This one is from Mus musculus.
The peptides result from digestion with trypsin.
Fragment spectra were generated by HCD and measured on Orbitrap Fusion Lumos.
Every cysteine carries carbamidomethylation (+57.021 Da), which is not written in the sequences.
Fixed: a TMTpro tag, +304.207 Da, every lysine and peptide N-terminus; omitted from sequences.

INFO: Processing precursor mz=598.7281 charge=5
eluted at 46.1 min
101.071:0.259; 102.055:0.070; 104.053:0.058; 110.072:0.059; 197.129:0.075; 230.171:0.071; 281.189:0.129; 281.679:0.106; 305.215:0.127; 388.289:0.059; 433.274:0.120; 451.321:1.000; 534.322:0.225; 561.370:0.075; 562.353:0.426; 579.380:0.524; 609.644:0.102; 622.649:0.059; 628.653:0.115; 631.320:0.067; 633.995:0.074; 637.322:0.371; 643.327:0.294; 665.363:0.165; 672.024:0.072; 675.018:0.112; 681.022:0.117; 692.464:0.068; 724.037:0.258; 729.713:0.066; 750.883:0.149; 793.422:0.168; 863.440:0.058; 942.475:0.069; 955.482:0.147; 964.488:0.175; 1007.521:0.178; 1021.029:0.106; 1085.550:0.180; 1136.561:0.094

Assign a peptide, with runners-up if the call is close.
QTMQVDEHARPQTTLEQLQK (99%)

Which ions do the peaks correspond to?
451.321 -> y1, 579.380 -> y2, 562.353 -> y2-NH3, 643.327 -> b14(3+), 101.071 -> immonium Q, 724.037 -> b16(3+), 534.322 -> b2, 1085.550 -> b16(2+), 1007.521 -> b6, 964.488 -> b14(2+), 793.422 -> b4, 665.363 -> b3, 750.883 -> b10(2+), 955.482 -> b14-H2O(2+), 305.215 -> cleaved tag, 433.274 -> b1, 681.022 -> b15(3+), 281.679 -> y2-NH3(2+), 1021.029 -> b15(2+), 609.644 -> b13(3+), 1136.561 -> b7, 561.370 -> y2-H2O, 102.055 -> immonium E, 692.464 -> y3, 110.072 -> immonium H, 104.053 -> immonium M, 863.440 -> b12(2+)

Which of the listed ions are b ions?
b1, b2, b3, b4, b6, b7, b10, b12, b13, b14, b15 and b16.